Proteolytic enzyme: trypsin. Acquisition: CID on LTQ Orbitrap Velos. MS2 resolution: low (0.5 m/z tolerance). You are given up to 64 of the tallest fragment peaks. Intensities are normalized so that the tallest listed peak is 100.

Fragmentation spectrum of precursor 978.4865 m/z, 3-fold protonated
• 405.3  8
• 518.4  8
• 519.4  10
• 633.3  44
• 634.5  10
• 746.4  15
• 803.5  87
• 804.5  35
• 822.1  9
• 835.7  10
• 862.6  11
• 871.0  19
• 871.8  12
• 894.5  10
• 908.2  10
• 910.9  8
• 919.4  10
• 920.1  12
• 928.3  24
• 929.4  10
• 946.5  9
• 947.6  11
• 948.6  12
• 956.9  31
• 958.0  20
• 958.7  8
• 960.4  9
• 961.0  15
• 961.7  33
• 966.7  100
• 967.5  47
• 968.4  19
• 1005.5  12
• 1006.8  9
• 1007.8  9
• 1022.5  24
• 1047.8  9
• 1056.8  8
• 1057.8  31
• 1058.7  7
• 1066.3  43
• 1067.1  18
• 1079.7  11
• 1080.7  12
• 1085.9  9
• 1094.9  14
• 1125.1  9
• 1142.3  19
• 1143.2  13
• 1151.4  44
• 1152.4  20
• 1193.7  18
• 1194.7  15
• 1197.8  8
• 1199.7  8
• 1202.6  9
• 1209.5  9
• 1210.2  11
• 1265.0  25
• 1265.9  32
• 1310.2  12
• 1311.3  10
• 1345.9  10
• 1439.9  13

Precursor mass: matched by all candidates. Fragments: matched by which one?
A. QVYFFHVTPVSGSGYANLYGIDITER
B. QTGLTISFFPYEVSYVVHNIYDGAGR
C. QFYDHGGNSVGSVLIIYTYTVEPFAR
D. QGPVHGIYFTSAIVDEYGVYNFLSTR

Best fit: A
Looking at matched b and y ions, we get 22 for A, 0 for B, 4 for C and 3 for D.

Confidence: 99%
Peaks accounted for:
405.3	y3
518.4	y4
633.3	y5
746.4	y6
803.5	y7
966.7	y8
1079.7	y9
1193.7	y10
908.2	y17(2+)
956.9	y18(2+)
1056.8	y20(2+)
1125.1	y21(2+)
1022.5	b8
835.7	b15(2+)
871.0	b16(2+)
928.3	b17(2+)
1066.3	b19(2+)
1094.9	b20(2+)
1151.4	b21(2+)
1265.0	b23(2+)
947.6	y18-H2O(2+)
1005.5	b8-NH3
1142.3	b21-H2O(2+)
1199.7	b22-H2O(2+)
634.5	y5 M+1
804.5	y7 M+1
967.5	y8 M+1
1194.7	y10 M+1